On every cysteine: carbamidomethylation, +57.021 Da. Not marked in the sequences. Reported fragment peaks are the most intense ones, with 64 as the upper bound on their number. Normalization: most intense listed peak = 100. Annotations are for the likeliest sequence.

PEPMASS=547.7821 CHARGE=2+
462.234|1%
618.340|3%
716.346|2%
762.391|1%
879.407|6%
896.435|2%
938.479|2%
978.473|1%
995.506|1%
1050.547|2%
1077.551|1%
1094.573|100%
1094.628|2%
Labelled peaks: y4 462.234 | y5 +R 618.340 | y7 +YD 896.435 | y8 +V 995.506 | b6 762.391 | y6-NH3 716.346 | y7-NH3 879.407 | y8-NH3 978.473 | precursor 1094.573
Proposed peptide: VVYDRETGR, high, 90%
Modified residues: none
Elemental formula: C46H75N15O16
Calculated mass: 1093.5516 Da
Error: -1.8 ppm
Share of listed intensity explained: 94%
Bond coverage: 5 of 8
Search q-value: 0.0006
Measured neutral mass: 1093.550 Da
Residues whose order the peaks leave open: Y3-D4, T7-R9

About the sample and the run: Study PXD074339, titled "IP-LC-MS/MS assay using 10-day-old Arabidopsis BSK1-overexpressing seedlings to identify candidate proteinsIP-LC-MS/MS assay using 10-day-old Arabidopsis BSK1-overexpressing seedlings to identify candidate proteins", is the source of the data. The sample was prepared from Arabidopsis thaliana. The protease here was trypsin. Mass spectrometer: timsTOF Pro. Fragmentation method: CID.